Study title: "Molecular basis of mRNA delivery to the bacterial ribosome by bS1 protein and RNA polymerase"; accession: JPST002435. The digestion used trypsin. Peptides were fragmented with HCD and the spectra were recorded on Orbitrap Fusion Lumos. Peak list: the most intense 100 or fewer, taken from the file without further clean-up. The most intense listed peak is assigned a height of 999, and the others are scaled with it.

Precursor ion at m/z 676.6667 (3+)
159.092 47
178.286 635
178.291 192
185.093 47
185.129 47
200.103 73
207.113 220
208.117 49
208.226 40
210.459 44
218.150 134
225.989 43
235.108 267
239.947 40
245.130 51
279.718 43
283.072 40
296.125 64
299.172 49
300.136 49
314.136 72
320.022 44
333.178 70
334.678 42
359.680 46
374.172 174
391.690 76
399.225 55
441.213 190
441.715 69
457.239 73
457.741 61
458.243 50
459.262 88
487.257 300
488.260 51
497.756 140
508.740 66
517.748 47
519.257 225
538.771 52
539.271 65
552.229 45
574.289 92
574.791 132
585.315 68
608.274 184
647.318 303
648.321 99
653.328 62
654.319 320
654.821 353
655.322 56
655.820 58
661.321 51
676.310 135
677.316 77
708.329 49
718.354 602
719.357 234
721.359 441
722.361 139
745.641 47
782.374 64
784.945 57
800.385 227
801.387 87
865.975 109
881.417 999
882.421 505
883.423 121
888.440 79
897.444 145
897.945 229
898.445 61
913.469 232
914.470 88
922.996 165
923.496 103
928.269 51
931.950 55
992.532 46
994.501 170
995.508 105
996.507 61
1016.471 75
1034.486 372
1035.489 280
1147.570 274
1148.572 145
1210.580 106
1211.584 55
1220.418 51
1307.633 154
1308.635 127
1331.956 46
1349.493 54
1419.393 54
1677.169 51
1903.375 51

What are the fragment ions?
mz,ion
159.092,imm W
185.093,int(PS)
200.103,int(AQ)
207.113,a2
208.117,a2+i
218.150,y2
235.108,b2
245.130,int(PF)
296.125,int(PSE-H2O)
314.136,int(PSE)
333.178,y3
359.680,y6²⁺
374.172,int(PFE)
441.213,y7²⁺
441.715,y7²⁺+i
487.257,int(PFEI)
488.260,int(PFEI)+i
497.756,y8²⁺
519.257,y4
608.274,b5
647.318,y5
648.321,y5+i
654.319,y11²⁺
654.821,y11²⁺+i
655.322,y11²⁺+2i
655.820,y11²⁺+3i
661.321,int(PSEIYA)
718.354,y6
719.357,y6+i
721.359,b6
722.361,b6+i
881.417,y7
882.421,y7+i
883.423,y7+2i
888.440,y15-H2O²⁺
897.444,y15²⁺
897.945,y15²⁺+i
898.445,y15²⁺+2i
994.501,y8
995.508,y8+i
996.507,y8+2i
1016.471,b9-H2O
1034.486,b9
1035.489,b9+i
1147.570,b10
1148.572,b10+i
1210.580,y10
1211.584,y10+i
1307.633,y11
1308.635,y11+i

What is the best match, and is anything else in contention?
YAPFEIPSEIYAQWDAK
Certainty: 99%

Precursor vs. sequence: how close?
theoretical_mz=676.6632; error=+5.2 ppm.

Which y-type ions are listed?
y2, y3, y4, y5, y6, y7, y8, y10, y11 and y15.

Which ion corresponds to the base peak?
Assignment for m/z 881.417: y7, i.e. the last 7 residues (YAQWDAK), charge 1+.

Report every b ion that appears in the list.
b2, b5, b6, b9 and b10.